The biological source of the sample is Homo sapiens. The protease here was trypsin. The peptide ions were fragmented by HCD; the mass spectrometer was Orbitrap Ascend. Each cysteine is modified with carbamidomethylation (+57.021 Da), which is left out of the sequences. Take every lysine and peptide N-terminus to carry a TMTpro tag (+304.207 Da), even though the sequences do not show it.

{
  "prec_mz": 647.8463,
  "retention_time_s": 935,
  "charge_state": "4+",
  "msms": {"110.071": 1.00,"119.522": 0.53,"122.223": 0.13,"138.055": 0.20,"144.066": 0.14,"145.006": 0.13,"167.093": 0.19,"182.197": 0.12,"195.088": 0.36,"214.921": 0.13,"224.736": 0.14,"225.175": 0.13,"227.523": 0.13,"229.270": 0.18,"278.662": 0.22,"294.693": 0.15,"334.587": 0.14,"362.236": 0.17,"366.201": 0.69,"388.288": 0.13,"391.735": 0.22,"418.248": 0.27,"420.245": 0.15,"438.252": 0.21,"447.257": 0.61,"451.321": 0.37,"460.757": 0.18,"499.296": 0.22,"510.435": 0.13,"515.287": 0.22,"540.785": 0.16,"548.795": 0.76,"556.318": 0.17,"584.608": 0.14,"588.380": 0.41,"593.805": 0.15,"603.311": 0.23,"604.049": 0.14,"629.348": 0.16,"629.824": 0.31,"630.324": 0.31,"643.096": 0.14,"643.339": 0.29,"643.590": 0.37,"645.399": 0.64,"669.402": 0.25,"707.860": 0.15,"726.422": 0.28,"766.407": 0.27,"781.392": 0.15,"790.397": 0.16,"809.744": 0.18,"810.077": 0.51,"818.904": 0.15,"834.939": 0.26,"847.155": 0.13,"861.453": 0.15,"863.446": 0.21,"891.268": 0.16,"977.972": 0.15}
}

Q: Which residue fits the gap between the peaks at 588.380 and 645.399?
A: The residue mass of glycine (G) is 57.021, which matches the gap of 57.019.

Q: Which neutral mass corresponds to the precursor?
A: Taking the proton mass 1.00728 off the m/z and then multiplying by 4 gives 2587.356 Da.

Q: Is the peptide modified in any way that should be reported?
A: No, nothing to report.

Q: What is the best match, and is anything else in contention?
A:
#1 GHGLGHGHEQQHGLGHGHK 0.99

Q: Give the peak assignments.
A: 110.07 = Imm-H, 167.09 = internal HG-CO, 195.09 = internal HG, 278.66 = b3 2+, 294.69 = y2 2+, 362.24 = b1, 391.74 = y4 2+, 420.25 = y5 2+, 451.32 = y1, 460.76 = b7 2+, 499.30 = b2, 556.32 = b3, 588.38 = y2, 593.81 = b9 2+, 629.35 = y9-NH3 2+, 643.34 = precursor-H2O 4+, 643.59 = precursor-NH3 4+, 645.40 = y3, 669.40 = b4, 726.42 = b5, 766.41 = y11 2+, 781.39 = b12-H2O 2+, 790.40 = b12 2+, 818.90 = b13 2+, 834.94 = y12 2+, 863.45 = y13 2+